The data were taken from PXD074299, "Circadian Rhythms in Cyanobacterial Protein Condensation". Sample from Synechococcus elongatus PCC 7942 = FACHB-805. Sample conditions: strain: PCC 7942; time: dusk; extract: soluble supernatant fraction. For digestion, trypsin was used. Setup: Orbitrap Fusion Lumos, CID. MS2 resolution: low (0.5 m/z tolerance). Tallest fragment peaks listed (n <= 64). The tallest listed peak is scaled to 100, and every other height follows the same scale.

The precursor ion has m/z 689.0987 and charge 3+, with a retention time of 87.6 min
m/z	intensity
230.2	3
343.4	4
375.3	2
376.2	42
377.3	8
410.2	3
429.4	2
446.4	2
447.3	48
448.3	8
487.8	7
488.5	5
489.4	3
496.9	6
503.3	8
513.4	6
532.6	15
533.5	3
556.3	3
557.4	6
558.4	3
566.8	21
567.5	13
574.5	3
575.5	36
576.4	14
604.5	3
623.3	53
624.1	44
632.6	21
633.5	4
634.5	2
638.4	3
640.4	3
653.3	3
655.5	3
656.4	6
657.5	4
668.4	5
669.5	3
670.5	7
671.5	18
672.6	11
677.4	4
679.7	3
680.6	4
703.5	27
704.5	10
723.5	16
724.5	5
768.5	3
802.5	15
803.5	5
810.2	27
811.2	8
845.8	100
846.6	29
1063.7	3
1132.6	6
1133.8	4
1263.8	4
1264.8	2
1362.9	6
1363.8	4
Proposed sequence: (tmt)-LGLPLPTAASLVQQAK(tmt)
How sure: 99%
Modifications: a TMT 6/10/11-plex tag on the N-terminus and a TMT 6/10/11-plex tag on K16
Precursor error: +1.5 ppm
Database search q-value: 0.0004
Neutral mass: 2064.274 Da
Assigned peaks:
b1+ 343.4
y1+ 376.2
y1+ isotope 377.3
y2-H2O+ 429.4
y2+ 447.3
y2+ isotope 448.3
b8-H2O++ 487.8
b8++ 496.9
b3+ 513.4
b9++ 532.6
y3-H2O+ 557.4
b10-H2O++ 566.8
y3+ 575.5
y3+ isotope 576.4
y10++ 623.3
b11++ 632.6
y4+ 703.5
y4+ isotope 704.5
b5+ 723.5
b5+ isotope 724.5
y5+ 802.5
y5+ isotope 803.5
b14++ 810.2
b15++ 845.8
b9+ 1063.7
b11+ 1263.8
b11+ isotope 1264.8
b12+ 1362.9
b12+ isotope 1363.8